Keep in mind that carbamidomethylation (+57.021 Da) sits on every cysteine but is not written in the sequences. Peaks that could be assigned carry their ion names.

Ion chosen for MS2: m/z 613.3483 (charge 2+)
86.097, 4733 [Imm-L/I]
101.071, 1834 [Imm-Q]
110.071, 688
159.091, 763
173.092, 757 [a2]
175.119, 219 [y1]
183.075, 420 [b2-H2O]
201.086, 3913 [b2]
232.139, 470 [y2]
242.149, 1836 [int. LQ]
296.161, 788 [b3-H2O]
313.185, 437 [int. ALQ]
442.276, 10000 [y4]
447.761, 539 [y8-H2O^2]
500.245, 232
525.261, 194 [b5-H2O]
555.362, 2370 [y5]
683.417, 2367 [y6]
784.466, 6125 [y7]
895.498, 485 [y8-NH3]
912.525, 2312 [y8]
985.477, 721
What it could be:
#1 EALQTQIPLGR	secure, 99%
Monoisotopic mass: 1224.6826 Da; Error: -0.5 ppm; Intensity explained: 94%; Bonds covered: 8 of 10; Source protein: 3-oxoacyl-[acyl-carrier-protein] reductase (fabG, Q88LL6); Position in protein: 201-211; Measured neutral mass: 1224.682 Da; Residues whose order the peaks leave open: E1-A2, P8-L9

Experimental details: Organism(s): Pseudomonas putida KT2440. Protease used: trypsin. MS instrument: LTQ Orbitrap XL.